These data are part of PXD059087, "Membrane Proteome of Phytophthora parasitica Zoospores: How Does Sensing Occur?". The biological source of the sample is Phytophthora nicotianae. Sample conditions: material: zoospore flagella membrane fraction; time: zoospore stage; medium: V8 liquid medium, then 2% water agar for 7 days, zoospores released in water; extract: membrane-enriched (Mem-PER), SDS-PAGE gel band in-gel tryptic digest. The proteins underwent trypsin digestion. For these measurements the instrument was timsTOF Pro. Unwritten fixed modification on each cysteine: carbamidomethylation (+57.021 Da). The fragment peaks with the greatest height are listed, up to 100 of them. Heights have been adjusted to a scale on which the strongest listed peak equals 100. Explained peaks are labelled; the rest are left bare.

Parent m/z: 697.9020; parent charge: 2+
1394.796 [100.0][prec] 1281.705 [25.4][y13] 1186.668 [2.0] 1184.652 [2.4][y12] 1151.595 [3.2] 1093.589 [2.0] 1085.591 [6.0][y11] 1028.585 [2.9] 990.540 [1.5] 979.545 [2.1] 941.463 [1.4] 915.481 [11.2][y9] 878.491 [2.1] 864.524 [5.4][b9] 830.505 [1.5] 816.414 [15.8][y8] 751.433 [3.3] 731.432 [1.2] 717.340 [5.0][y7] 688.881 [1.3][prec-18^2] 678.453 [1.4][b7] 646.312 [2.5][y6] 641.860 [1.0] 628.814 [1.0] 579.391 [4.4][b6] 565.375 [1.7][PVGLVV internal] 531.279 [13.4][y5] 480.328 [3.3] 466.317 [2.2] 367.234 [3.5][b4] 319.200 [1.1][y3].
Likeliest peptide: IPVGLVVADPDTAK
Estimated probability: 99%
Molecular formula: C63H107N15O20; Explained intensity: 87%; Backbone bonds with an ion: 10 of 13; Measured neutral mass: 1393.789 Da